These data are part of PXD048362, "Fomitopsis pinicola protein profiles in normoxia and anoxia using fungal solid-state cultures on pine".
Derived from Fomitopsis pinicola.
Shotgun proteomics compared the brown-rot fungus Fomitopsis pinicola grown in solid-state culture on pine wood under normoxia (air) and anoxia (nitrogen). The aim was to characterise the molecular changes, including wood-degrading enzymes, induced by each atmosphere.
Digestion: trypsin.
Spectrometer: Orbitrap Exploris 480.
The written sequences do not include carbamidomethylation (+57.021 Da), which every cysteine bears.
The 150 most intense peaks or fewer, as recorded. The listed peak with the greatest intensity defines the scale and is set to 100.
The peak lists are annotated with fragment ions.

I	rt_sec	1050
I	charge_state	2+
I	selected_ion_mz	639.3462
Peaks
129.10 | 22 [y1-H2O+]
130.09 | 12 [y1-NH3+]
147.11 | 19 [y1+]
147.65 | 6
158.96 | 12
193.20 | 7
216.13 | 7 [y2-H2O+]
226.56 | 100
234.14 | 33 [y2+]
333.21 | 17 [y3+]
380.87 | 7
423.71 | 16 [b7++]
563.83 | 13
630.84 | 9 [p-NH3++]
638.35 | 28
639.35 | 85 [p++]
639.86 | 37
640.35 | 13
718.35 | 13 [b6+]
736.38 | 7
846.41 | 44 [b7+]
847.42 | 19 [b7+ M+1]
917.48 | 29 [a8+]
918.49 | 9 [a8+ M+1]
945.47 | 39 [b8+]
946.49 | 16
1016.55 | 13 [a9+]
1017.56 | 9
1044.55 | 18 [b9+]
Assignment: RPYTAEQVVSK, probability 99%
PTMs: none; Theoretical neutral mass: 1276.6776 Da; Precursor mass error: +0.2 ppm; Backbone bonds with an ion: 5 of 10